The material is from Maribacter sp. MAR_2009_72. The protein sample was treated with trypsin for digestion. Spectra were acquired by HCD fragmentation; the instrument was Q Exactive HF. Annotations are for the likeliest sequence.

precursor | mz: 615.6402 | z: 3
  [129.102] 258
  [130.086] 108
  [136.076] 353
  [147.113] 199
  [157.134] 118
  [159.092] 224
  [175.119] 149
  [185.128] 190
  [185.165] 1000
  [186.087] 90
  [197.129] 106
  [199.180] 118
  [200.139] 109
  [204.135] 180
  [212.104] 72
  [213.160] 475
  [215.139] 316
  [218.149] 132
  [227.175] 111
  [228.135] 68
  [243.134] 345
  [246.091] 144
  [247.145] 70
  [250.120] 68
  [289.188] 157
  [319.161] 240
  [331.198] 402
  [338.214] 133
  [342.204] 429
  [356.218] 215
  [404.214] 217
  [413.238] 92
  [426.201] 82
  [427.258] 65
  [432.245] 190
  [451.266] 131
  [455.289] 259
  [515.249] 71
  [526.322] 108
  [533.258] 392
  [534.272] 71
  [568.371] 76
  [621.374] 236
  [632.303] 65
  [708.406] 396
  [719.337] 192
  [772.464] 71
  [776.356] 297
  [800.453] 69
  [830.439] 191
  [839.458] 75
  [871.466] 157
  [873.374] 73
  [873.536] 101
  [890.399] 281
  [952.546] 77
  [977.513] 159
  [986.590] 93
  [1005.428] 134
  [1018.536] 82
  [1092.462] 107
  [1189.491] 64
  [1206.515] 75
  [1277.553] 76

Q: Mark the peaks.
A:
147.11: y1 +K
218.15: y2 +A
289.19: y3 +A
404.21: y4 +D
533.26: y5 +E
719.34: y6 +W
776.36: y7 +G
890.40: y8 +N
1005.43: y9 +D
1092.46: y10 +S
1206.52: y11 +N
1277.55: y12 +A
213.16: b2 +VI
342.20: b3 +E
455.29: b4 +I
568.37: b5 +L
129.10: y1-H2O
130.09: y1-NH3
200.14: y2-H2O
515.25: y5-H2O
873.37: y8-NH3
1189.49: y11-NH3
185.17: a2
157.13: int LA-CO
185.13: int LA
186.09: int AN
199.18: int IL-CO
215.14: int IE-CO
227.18: int IL
243.13: int IE
356.22: int IEI
427.26: int EILA
159.09: Imm-W

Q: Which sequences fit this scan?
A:
1. VIEILANSDNGWEDAAK [confident, 99%]

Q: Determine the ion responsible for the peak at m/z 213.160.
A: Ion: b2. m/z: 213.160. Corresponds to the first 2 residues (VI), charge 1+.

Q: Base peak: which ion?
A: m/z 185.165 is due to a2, that is, the first 2 residues (VI), charge 1+, minus CO.

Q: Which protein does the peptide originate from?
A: Dodecin domain-containing protein (SAMN05192540_1786, A0A1H4N053, Maribacter dokdonensis), residues 6 to 22.

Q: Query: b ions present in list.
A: b2, b3, b4 and b5.